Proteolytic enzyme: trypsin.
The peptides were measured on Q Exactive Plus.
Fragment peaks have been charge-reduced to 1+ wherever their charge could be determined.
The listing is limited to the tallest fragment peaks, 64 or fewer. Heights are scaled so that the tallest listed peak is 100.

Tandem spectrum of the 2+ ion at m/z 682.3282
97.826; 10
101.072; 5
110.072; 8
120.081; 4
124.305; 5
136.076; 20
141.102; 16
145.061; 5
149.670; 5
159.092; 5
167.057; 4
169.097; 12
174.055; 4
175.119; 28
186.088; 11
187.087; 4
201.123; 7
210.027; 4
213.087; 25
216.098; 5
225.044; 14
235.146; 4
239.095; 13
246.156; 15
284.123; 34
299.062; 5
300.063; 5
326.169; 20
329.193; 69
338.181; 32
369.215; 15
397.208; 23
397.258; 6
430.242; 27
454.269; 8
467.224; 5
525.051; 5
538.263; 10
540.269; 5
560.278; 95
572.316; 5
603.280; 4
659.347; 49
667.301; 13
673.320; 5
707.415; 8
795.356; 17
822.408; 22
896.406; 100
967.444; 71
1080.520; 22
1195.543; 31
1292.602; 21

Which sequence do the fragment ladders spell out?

The 2+ precursor at m/z 682.3282 corresponds to a neutral mass of 1362.642 Da.

The y series goes from the C-terminus, and its starting value is water plus a proton (19.018):
y1 175.119: +156.101 = R
y2 338.181: +163.062 = Y
y3 467.224: +129.043 = E
y4 538.263: +71.039 = A
y5 667.301: +129.038 = E
y6 795.356: +128.055 = Q
y7 896.406: +101.050 = T
y8 967.444: +71.038 = A
y9 1080.520: +113.076 = L/I
y10 1195.543: +115.023 = D
y11 1292.602: +97.059 = P
Going from the last y ion to the whole peptide (MH+): 71.05 = A

b series, N-terminal end first, starting from the mass of a proton (1.007):
b2 169.097: +168.090 = a gap that fits A + P (order open)
b3 284.123: +115.026 = D
b4 397.208: +113.085 = L/I

APDLATQEAEYR, calculated mass 1362.642 Da, is the peptide that was matched. The masses do not tell L from I, so that choice is not read from the ladders.

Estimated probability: 99%
Peak identities:
* 101.072 = Q immonium
* 136.076 = Y immonium
* 141.102 = a(2)
* 169.097 = b(2)
* 175.119 = y(1)
* 213.087 = internal PD
* 284.123 = b(3)
* 326.169 = internal PDL
* 338.181 = y(2)
* 369.215 = a(4)
* 397.208 = b(4)
* 467.224 = y(3)
* 538.263 = y(4)
* 667.301 = y(5)
* 673.320 = p-H2O^2
* 795.356 = y(6)
* 896.406 = y(7)
* 967.444 = y(8)
* 1080.520 = y(9)
* 1195.543 = y(10)
* 1292.602 = y(11)